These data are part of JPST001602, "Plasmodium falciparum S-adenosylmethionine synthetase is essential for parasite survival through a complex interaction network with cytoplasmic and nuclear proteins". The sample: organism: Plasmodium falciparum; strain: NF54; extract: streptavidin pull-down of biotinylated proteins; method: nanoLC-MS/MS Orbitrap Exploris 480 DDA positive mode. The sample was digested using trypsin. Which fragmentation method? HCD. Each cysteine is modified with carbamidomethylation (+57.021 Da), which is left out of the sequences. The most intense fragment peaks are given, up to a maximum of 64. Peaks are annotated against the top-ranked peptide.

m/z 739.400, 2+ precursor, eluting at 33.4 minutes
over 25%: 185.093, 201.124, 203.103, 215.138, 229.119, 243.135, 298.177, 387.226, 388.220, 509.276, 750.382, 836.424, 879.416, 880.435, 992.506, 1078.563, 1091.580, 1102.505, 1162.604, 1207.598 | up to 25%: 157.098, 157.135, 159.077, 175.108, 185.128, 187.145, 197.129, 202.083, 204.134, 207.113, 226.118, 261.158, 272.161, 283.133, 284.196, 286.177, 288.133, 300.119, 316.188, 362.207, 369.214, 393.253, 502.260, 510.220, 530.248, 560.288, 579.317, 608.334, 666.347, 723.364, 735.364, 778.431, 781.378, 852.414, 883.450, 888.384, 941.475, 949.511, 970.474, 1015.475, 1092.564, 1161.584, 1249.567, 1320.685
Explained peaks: y3 at 393.253 | y5 at 579.317 | y7 at 750.382 | y8 at 879.416 | y9 at 992.506 | y10 at 1091.580 | y11 at 1162.604 | b2 at 203.103 | b3 at 316.188 | b4 at 387.226 | b2-H2O at 185.093 | b3-H2O at 298.177 | b4-H2O at 369.214 | a2 at 175.108 | int(LAV) at 284.196 | int(TLA) at 286.177
Leading candidate: TTLAVLEGNADFVK
Confidence in the match: almost certain
Mods: none
Molecular formula: C66H108N16O22
Calculated mass: 1476.7824 Da
Intensity explained: 36%
Backbone bonds with an ion: 8 of 13
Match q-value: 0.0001
Observed mass: 1476.785 Da
Residues the ladder does not order: G8-N9, A10-D11, F12-K14
Apparently also in the isolation window: SALEELNNVFTNK/2 at m/z 739.88, with b2 at 159.077 | y2 at 261.158 | b3 at 272.161 | y3 at 362.207 | y4 at 509.276 | b5 at 530.248 | y8 at 949.511 | y9 at 1078.563 | y10 at 1207.598 | y11 at 1320.685